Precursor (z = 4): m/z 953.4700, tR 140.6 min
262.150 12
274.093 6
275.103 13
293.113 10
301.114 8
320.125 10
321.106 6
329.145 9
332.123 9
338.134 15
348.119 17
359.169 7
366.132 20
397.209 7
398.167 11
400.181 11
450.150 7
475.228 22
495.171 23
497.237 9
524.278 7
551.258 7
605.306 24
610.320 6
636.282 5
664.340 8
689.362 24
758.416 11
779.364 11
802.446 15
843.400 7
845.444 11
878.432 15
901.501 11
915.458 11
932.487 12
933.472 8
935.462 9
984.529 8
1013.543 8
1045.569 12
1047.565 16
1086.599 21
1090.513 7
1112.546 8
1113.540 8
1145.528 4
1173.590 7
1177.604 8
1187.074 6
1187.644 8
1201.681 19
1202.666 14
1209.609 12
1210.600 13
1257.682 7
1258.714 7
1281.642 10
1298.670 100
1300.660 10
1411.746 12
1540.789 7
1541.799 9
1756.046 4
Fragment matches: 475.23 -> y4+ | 689.36 -> y6+ +TI | 802.45 -> y7+ +I | 901.50 -> y8+ +V | 1086.60 -> y10+ +GQ | 1298.67 -> y12+ +PD | 1411.75 -> y13+ +L | 1540.79 -> y14+ +E | 1281.64 -> y12-NH3+ | 301.11 -> internal-DGQ | 398.17 -> internal-PDGQ | 400.18 -> internal-DGQV | 497.24 -> internal-PDGQV | 610.32 -> internal-PDGQVI | 1541.80 -> y14+ iso1
Call: LDFEQEM[Oxidation]VRAAASSSPERSYELPDGQVITIGNER
Reliability: 60%
Next best: none of these, 40%

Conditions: The sample was sourced from Homo sapiens. The sample: material: lymph node metastasis tissue; clinical group: metastatic melanoma; extract: unfractionated tryptic digest of tissue lysate; method: nano-LC C18, Q Exactive top10 DDA. The spectra were recorded with HCD fragmentation.